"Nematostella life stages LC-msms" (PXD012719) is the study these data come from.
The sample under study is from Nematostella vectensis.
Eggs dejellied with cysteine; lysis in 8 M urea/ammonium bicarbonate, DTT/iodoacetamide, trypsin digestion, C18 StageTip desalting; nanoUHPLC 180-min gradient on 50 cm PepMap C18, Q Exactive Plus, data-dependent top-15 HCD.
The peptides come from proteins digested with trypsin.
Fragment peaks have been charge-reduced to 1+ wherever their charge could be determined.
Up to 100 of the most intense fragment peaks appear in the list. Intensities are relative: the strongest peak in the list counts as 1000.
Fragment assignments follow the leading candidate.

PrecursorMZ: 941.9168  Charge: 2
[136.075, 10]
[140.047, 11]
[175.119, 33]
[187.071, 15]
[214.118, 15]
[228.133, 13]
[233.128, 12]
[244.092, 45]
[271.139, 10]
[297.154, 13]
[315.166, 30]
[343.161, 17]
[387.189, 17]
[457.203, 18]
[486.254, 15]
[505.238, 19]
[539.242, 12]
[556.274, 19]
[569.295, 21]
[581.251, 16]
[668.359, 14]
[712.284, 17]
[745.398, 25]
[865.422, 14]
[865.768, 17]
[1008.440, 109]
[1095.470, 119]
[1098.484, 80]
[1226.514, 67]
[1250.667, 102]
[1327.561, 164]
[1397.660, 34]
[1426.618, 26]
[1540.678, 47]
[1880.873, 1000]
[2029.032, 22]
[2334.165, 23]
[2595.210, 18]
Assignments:
175.119  y1
187.071  b2
228.133  internal-AGV
244.092  b3
271.139  internal-GVN
297.154  internal-PAQ
315.166  a4
343.161  b4
457.203  b5
539.242  b6-NH3
556.274  b6
581.251  y5
712.284  y6
1008.440  y9
1095.470  y10
1226.514  y11
1327.561  y12
1426.618  y13
1540.678  y14
Candidate sequences:
1) DAGVNVTMSPAQMGSMMR (99%)
Precursor mass error: -0.8 ppm
Backbone bonds with an ion: 11 of 17
From protein: Succinate--CoA ligase [ADP/GDP-forming] subunit alpha, mitochondrial (NEMVEDRAFT_v1g246109, A7SLY9)
Neutral mass: 1881.819 Da